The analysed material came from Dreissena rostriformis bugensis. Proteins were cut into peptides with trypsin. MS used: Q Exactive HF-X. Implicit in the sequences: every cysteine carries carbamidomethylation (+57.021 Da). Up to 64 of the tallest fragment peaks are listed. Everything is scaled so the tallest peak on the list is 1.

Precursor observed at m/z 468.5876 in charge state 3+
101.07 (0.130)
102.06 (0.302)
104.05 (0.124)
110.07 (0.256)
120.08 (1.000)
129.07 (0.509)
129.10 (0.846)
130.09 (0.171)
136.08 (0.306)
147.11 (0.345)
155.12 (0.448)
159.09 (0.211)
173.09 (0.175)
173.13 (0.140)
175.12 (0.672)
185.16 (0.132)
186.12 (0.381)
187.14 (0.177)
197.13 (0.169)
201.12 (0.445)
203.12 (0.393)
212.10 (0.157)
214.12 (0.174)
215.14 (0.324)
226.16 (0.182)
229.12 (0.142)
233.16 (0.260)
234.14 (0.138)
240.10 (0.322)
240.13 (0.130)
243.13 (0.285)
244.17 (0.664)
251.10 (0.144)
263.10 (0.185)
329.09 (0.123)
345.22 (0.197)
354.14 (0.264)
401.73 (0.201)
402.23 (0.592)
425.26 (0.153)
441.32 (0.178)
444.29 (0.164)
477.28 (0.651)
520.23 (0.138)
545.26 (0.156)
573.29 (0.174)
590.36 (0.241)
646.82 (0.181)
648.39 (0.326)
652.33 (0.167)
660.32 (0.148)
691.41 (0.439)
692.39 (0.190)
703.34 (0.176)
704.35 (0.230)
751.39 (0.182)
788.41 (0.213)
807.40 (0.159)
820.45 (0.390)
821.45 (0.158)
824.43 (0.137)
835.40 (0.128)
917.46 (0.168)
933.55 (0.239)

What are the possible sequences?
EQNVLETLSSKR
Est. probability: 0.99

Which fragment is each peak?
  101.07 immonium Q
  102.06 a1+
  175.12 y1+
  240.10 b2-H2O+
  354.14 b3-H2O+
  401.73 y7-H2O++
  477.28 y4+
  590.36 y5+
  691.41 y6+
  820.45 y7+
  933.55 y8+

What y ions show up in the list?
y1, y4, y5, y6, y7 and y8.

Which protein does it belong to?
T-complex protein 1 subunit epsilon (DPMN_078867, A0A9D3YRZ6, Dreissena polymorpha), residues 503 to 514.

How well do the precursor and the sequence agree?
The computed m/z is 468.5878; the error is therefore -0.5 ppm.

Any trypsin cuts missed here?
Uncut after K11; total 1.